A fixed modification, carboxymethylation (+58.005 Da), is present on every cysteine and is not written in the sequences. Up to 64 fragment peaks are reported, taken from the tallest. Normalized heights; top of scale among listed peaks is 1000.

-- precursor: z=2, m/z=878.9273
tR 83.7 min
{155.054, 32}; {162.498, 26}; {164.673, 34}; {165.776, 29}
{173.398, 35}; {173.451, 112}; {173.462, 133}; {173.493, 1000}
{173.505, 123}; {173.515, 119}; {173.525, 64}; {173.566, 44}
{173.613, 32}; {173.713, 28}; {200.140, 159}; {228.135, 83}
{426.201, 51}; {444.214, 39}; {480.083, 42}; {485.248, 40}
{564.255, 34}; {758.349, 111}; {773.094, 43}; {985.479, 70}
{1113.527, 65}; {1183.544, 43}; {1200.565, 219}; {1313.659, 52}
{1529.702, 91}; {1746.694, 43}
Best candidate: NISEISQNLSGEYFR
How sure: almost certain, 99%
Molecular formula: C76H117N21O27
Theoretical neutral mass: 1755.8428 Da
Precursor mass error: -1.6 ppm
Matched intensity: 34%
Bond coverage: 7 of 14
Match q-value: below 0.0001
From protein: Sulfotransferase (SULT2B1, I3LRP8)
Protein's organism: Sus scrofa
Ion assignments: 485.248 is y3, 758.349 is y6, 985.479 is y8, 1113.527 is y9, 1200.565 is y10, 1313.659 is y11, 1529.702 is y13, 228.135 is b2, 444.214 is b4, 1183.544 is y10-NH3, 426.201 is b4-H2O, 200.140 is a2

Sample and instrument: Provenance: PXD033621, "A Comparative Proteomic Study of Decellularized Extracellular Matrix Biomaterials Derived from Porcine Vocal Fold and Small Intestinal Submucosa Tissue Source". The sample derives from Sus scrofa. Sample conditions: material: vocal fold; treatment: native (not decellularized). Proteolysis was carried out with trypsin. Instrument of acquisition: Orbitrap Fusion.